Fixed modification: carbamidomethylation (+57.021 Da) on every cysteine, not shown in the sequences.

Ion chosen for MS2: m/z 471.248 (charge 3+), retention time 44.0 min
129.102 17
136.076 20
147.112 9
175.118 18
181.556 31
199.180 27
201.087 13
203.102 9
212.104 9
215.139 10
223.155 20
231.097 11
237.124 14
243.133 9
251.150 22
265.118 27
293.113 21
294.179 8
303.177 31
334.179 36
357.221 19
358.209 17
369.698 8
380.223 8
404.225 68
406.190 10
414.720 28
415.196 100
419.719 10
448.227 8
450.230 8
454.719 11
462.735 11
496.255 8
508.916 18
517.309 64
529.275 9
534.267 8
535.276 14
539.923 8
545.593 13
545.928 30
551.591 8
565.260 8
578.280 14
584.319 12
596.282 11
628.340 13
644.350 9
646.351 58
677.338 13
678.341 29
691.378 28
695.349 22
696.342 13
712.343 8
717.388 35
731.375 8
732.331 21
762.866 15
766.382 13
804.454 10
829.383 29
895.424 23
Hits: {"AQGHTTVAELTQR": "99%"}
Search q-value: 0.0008; Protein match: Plectin (Plec, Q9QXS1); Location: 2817-2829; Taxon: Mus musculus; Measured neutral mass: 1410.722 Da; Order not fixed by the main ion series: A1-T6
Peak identities:
m/z 175.118: y1
m/z 303.177: y2
m/z 404.225: y3
m/z 517.309: y4
m/z 646.351: y5
m/z 717.388: y6
m/z 596.282: b6
m/z 695.349: b7
m/z 766.382: b8
m/z 895.424: b9
m/z 628.340: y5-H2O
m/z 677.338: b7-H2O

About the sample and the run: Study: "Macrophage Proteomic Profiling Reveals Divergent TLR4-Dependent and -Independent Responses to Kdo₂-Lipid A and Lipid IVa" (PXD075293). Source organism: Mus musculus. Sample conditions: strain: immortalized bone-marrow-derived macrophages (iBMDM); material: cells; genotype: wild type; treatment: Pam3CSK4 priming then transfected Kdo2-lipid A (double stimulation); time: 6 h priming then 24 h transfection. Cleaved with trypsin. The instrument in this experiment was LTQ Orbitrap Elite; ions were fragmented by HCD.